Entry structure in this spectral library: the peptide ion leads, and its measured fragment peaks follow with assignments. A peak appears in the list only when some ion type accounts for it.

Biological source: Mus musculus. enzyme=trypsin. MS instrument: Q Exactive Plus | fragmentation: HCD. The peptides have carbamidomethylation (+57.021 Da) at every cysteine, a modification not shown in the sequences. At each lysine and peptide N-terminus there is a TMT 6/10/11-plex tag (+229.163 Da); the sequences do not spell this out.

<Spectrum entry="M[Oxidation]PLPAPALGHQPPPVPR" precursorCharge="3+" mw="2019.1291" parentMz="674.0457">
<mz>110.071 167.092 169.097 195.087 230.169 255.144 266.124 272.171 294.181 323.145 377.204 391.233 468.291 523.343 548.321 565.344 587.341 645.370 662.396 691.431 755.429 773.429 790.454 859.521 984.535 1029.625 1093.624</mz>
<rel_int>77 15 13 12 45 14 11 15 10 8 21 11 13 21 21 20 14 9 100 25 20 8 13 9 10 16 8</rel_int>
<label>"imm H" "int(GH-CO)" "int(PA)" "int(GH)" "tag ion" "y2-NH3+" "int(HQ)" "y2+" "int(PPV)" "int(GHQ)" "b1+" "int(PPPV)" "y4+" "b3-CH4SO+" "y5-NH3+" "y5+" "b3+" "y6-NH3+" "y6+" "b5-CH4SO+" "b5+" "y7-NH3+" "y7+" "b7-CH4SO+" "y9+" "b9-CH4SO+" "b9+"</label>
</Spectrum>
Match confidence: very strong, 99%